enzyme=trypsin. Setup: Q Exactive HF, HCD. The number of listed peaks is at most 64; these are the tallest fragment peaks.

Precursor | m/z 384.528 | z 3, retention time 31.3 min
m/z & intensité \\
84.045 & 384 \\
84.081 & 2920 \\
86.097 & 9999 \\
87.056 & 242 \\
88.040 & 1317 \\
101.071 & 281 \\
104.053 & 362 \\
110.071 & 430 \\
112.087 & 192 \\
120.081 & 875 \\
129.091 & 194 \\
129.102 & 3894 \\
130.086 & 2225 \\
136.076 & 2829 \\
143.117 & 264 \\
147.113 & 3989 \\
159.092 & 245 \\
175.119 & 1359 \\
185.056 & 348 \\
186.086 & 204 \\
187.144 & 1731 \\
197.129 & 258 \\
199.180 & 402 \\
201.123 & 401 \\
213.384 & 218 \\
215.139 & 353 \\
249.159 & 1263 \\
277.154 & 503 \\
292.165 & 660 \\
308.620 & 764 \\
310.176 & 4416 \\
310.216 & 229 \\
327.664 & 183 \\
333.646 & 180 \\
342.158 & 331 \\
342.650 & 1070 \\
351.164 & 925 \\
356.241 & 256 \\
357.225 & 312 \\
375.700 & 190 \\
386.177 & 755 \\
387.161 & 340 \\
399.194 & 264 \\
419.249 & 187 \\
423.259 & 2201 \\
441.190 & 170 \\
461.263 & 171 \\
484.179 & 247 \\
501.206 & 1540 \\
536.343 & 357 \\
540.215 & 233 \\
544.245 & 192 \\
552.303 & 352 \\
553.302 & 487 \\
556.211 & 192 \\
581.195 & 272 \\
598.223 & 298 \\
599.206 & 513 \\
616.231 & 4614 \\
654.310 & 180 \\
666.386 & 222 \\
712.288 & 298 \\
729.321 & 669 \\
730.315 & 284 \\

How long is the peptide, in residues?
9 residues in total.

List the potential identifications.
DDRNDLIYK
Probability correct: 99%

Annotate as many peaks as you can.
y1 147.113; y2 310.176; y3 423.259; y4 536.343; y7²⁺ 461.263; b3 387.161; b4 501.206; b5 616.231; b5²⁺ 308.620; b6 729.321; y1-H2O 129.102; y1-NH3 130.086; y2-H2O 292.165; b4-NH3 484.179; b5-H2O 598.223; b5-NH3 599.206; b6-NH3 712.288; a1 88.040; internal IY-CO 249.159; internal IY 277.154; internal DRN 386.177; immonium K-NH3 84.081; immonium L/I 86.097; immonium N 87.056; immonium R-NH3 112.087; immonium Y 136.076

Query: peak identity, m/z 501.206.
m/z 501.206 is due to b4, that is, the first 4 residues (DDRN), charge 1+.

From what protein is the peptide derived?
Protein translocase subunit SecA (secA, A0A223V1G2, Maribacter cobaltidurans), residues 601 to 609.

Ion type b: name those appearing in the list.
b3, b4, b5 and b6.

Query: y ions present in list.
y1, y2, y3, y4 and y7.